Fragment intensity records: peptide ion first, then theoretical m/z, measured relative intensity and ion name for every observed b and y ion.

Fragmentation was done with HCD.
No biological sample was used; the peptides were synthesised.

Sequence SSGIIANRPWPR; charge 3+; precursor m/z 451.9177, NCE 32
175.071 : 120 "b2"
175.119 : 50 "y1"
232.093 : 60 "b3"
272.172 : 30 "y2"
345.177 : 20 "b4"
413.228 : 40 "y6++"
448.751 : 300 "b9++"
505.288 : 880 "y8++"
555.304 : 120 "y4"
561.830 : 160 "y9++"
590.341 : 1000 "y10++"
633.857 : 230 "y11++"

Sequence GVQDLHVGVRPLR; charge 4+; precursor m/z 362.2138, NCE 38
157.097 : 180 "b2"
175.119 : 440 "y1"
193.132 : 30 "y3++"
271.182 : 40 "y4++"
288.203 : 50 "y2"
311.863 : 390 "y8+++"
320.716 : 30 "y5++"
349.227 : 620 "y6++"
349.558 : 20 "y9+++"
385.256 : 520 "y3"
398.761 : 1000 "y7++"
424.579 : 120 "b12+++"
467.291 : 560 "y8++"
523.833 : 220 "y9++"
541.357 : 120 "y4"
581.346 : 70 "y10++"
640.425 : 100 "y5"
697.447 : 90 "y6"
796.515 : 50 "y7"

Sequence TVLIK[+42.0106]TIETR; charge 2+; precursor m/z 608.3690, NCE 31
175.119 : 110 "y1"
201.123 : 670 "b2"
276.167 : 190 "y2"
314.207 : 400 "b3"
395.227 : 120 "y6++"
405.209 : 120 "y3"
427.292 : 30 "b4"
451.769 : 130 "y7++"
508.311 : 170 "y8++"
518.293 : 160 "y4"
619.341 : 620 "y5"
789.446 : 1000 "y6"
902.531 : 630 "y7"
1015.615 : 810 "y8"

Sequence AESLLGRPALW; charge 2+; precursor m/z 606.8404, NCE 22
201.087 : 330 "b2"
205.097 : 440 "y1"
288.119 : 220 "b3"
318.181 : 140 "y2"
401.203 : 250 "b4"
406.742 : 30 "y7++"
448.253 : 30 "b9++"
463.285 : 30 "y8++"
486.271 : 430 "y4"
504.795 : 160 "b10++"
506.801 : 230 "y9++"
514.287 : 290 "b5"
571.309 : 40 "b6"
642.372 : 70 "y5"
699.394 : 1000 "y6"
727.410 : 310 "b7"
812.478 : 480 "y7"
895.500 : 90 "b9"
925.562 : 80 "y8"
1008.584 : 330 "b10"
1012.594 : 250 "y9"

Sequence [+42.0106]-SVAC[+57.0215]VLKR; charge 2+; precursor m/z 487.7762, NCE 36
175.119 : 490 "y1"
229.118 : 210 "b2"
300.155 : 170 "b3"
303.214 : 140 "y2"
338.202 : 240 "y5++"
373.721 : 340 "y6++"
416.298 : 220 "y3"
423.255 : 160 "y7++"
460.186 : 50 "b4"
515.366 : 350 "y4"
675.397 : 720 "y5"
746.434 : 1000 "y6"
845.503 : 60 "y7"

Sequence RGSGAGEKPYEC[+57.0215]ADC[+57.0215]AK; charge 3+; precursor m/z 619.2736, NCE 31
147.113 : 140 "y1"
218.150 : 70 "y2"
358.183 : 30 "b4"
372.193 : 10 "b8++"
378.181 : 230 "y3"
420.720 : 170 "b9++"
429.220 : 120 "b5"
486.242 : 190 "b6"
493.208 : 80 "y4"
502.251 : 90 "b10++"
508.694 : 20 "y8++"
557.221 : 770 "y9++"
564.245 : 100 "y5"
566.773 : 100 "b11++"
615.284 : 1000 "b7"
621.268 : 100 "y10++"
646.788 : 50 "b12++"
682.307 : 50 "b13++"
724.275 : 300 "y6"
739.820 : 290 "b14++"
743.379 : 850 "b8"
819.835 : 50 "b15++"
850.356 : 10 "y16++"
853.318 : 390 "y7"
855.354 : 60 "b16++"
1003.496 : 10 "b10"
1016.381 : 280 "y8"
1113.434 : 590 "y9"
1132.538 : 20 "b11"

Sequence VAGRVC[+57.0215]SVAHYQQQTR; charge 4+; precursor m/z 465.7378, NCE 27
171.113 : 40 "b2"
480.736 : 30 "y7++"
516.255 : 10 "y8++"
532.284 : 20 "y4"
563.946 : 420 "y14+++"
587.625 : 1000 "y15+++"
609.305 : 10 "y10++"
660.342 : 40 "y5"
730.366 : 20 "b7"
823.406 : 40 "y6"